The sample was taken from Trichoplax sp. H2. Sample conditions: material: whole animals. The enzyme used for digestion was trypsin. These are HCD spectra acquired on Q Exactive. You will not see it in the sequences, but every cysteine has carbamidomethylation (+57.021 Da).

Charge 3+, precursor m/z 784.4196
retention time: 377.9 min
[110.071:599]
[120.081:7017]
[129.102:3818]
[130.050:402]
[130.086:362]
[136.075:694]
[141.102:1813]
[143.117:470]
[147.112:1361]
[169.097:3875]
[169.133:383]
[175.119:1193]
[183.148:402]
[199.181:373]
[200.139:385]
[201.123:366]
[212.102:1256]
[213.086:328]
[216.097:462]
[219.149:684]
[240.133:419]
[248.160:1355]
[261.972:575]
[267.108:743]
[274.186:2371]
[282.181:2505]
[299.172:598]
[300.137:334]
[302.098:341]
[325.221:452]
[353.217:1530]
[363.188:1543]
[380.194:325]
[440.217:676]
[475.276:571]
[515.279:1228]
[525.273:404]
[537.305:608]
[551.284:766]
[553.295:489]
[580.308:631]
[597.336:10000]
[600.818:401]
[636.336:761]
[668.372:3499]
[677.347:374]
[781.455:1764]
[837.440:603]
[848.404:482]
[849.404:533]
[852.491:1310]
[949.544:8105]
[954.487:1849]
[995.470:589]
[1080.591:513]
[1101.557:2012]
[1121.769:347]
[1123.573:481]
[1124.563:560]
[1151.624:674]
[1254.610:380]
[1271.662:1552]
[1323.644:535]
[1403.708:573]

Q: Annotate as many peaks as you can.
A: 175.119 y1, 274.186 y2, 597.336 y5, 299.172 y5++, 668.372 y6, 781.455 y7, 852.491 y8, 949.544 y9, 475.276 y9++, 1080.591 y10, 1151.624 y11, 515.279 b5, 954.487 b9, 1101.557 b10, 551.284 b10++, 600.818 b11++, 1271.662 b12, 636.336 b12++, 580.308 y5-NH3, 325.221 b3-H2O, 141.102 int. PA-CO, 169.097 int. PA, 212.102 int. PN, 213.086 int. DP, 282.181 int. PAL, 300.137 int. AMP, 353.217 int. PALA, 440.217 int. DPNL, 120.081 imm(F)

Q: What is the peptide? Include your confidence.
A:
- KLTGDPNLDFVAMPALAPPEVR (confidence 0.99)
Probably co-isolated: STLHDIAVATGGMVFGDEAIDTK [z=3] - 147.112 y1, 248.160 y2, 363.188 y3, 837.440 b8, 848.404 y8, 995.470 y9, 1123.573 b12, 1254.610 b13